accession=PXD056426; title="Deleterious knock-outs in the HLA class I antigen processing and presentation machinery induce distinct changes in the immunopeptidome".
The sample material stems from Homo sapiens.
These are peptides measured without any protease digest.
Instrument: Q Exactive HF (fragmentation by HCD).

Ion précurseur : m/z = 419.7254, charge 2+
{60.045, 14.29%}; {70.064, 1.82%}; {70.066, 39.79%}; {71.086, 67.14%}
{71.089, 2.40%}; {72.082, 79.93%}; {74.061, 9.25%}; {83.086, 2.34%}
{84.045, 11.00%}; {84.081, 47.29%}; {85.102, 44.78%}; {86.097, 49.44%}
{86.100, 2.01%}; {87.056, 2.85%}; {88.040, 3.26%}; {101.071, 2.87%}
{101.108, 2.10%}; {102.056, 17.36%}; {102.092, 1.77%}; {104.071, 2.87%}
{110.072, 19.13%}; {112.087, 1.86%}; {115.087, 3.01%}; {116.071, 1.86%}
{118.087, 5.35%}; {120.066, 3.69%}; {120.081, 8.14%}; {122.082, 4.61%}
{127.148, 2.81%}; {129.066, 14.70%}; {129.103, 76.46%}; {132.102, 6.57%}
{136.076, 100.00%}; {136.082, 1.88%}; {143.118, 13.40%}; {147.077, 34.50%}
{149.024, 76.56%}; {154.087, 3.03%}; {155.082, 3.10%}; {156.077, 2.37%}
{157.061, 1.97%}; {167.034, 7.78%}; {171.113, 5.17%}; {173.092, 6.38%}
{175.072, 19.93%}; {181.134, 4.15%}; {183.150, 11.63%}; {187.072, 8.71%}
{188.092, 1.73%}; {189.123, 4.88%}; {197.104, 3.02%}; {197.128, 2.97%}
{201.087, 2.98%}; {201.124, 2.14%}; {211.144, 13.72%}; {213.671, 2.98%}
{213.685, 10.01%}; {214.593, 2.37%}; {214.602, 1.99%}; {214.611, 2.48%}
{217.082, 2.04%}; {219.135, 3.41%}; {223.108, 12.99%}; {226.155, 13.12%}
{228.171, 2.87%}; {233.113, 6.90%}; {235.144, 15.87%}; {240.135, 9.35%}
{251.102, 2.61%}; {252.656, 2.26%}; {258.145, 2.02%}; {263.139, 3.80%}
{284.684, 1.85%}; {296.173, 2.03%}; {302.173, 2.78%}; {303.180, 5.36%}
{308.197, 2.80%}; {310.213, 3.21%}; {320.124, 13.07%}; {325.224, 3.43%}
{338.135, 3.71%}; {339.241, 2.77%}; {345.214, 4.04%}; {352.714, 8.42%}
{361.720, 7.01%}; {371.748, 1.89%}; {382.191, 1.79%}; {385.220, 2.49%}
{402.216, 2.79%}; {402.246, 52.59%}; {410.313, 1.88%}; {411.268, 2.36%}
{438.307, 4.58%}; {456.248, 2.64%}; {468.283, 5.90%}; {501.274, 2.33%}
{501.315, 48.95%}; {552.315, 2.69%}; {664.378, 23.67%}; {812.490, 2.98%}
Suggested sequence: SSYVGRGL (confident)
Theoretical neutral mass: 837.4345 Da | Error: +2.1 ppm | Bonds covered: 5 of 7 | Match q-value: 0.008 | Observed mass: 837.436 Da | Order not shown by the fragments: G5-R6
Explained peaks:
* 132.102 = y1
* 189.123 = y2
* 402.246 = y4
* 501.315 = y5
* 664.378 = y6
* 175.072 = b2
* 338.135 = b3
* 171.113 = y2-H2O
* 385.220 = y4-NH3
* 157.061 = b2-H2O
* 320.124 = b3-H2O
* 60.045 = a1
* 147.077 = a2
* 72.082 = Imm-V
* 86.097 = Imm-L/I
* 112.087 = Imm-R-NH3
* 136.076 = Imm-Y